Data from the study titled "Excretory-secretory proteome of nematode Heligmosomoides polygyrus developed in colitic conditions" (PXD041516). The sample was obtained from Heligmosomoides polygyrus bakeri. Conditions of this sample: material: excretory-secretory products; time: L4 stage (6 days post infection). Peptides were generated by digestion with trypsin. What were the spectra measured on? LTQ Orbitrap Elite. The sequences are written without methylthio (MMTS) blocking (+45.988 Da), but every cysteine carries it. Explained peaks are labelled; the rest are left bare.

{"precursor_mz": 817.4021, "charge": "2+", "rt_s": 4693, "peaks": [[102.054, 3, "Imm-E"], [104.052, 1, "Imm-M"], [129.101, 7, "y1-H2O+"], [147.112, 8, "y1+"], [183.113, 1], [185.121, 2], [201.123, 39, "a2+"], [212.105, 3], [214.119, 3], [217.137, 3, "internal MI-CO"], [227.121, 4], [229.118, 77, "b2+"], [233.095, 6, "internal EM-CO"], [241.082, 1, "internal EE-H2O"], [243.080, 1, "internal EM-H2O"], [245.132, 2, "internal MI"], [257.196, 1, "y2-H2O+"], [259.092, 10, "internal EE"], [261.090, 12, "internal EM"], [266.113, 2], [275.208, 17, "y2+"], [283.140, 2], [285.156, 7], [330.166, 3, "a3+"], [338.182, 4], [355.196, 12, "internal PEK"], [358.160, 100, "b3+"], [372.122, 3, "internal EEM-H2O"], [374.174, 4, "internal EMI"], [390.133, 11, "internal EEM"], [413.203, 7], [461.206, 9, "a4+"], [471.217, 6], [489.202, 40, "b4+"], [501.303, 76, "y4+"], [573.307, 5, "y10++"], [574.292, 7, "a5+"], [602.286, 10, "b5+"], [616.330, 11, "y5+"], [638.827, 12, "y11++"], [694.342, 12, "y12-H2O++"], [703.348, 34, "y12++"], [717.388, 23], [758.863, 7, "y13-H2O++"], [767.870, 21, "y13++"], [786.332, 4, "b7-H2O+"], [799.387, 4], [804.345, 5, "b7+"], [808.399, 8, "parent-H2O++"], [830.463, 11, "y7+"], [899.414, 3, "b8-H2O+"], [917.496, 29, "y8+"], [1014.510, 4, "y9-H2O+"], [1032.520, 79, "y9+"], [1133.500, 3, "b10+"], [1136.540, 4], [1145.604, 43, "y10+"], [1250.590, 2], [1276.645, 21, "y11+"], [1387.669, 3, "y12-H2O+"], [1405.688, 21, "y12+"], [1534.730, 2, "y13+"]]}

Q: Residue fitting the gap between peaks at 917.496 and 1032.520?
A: The spacing comes out at 115.024. That corresponds to aspartate (D), residue mass 115.027.

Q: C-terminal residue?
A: Lysine (K).

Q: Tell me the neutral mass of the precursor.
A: With 1.00728 as the proton mass, (m/z − 1.00728) × 2 = 1632.790 Da.

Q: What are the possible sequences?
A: VEEMIDSITDPEKK
Conf.: 0.99

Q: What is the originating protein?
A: F-BAR domain-containing protein (HPBE_LOCUS9834, A0A3P7ZEG5), residues 642 to 655.

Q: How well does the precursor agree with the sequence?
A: With a calculated m/z of 817.4031, the error comes to -1.2 ppm.